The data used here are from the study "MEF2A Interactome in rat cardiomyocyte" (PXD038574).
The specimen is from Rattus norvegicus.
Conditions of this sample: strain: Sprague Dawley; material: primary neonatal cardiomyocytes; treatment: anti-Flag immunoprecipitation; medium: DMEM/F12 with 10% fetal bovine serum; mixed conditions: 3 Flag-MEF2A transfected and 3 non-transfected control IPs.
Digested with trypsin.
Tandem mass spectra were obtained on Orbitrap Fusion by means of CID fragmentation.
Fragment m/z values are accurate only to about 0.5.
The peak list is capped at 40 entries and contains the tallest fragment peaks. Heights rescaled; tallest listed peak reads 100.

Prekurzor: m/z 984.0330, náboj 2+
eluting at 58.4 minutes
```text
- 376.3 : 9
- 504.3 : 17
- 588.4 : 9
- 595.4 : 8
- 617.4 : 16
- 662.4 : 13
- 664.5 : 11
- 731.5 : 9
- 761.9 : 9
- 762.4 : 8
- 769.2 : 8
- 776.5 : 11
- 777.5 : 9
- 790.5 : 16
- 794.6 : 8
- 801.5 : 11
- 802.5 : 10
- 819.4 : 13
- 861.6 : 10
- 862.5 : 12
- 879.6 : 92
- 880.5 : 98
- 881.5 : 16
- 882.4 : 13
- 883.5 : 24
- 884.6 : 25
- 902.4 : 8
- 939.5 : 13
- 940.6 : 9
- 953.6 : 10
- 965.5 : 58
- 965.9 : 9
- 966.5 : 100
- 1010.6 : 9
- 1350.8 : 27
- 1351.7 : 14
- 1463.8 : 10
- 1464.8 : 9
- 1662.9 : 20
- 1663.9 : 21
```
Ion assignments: 794.6 is y5, 1010.6 is y7, 1350.8 is y11, 1463.8 is y12, 376.3 is b1, 504.3 is b2, 617.4 is b3, 731.5 is b5, 776.5 is y5-H2O, 939.5 is b7-H2O, 1351.7 is y11 iso1, 1464.8 is y12 iso1
Call: [iTRAQ8plex]-AQIGGPESEQSGAK[iTRAQ8plex]
P(correct): 90%
Modified residues: an iTRAQ 8-plex tag on the N-terminus and an iTRAQ 8-plex tag on K14; Chemical formula: C69[13C]14H139N23[15N]2O29; Calculated monoisotopic mass: 1966.0581 Da; Precursor mass error: -3.4 ppm; Explained intensity: 19%; Bond coverage: 6 of 13; Taxon: Rattus norvegicus; Observed mass: 1966.051 Da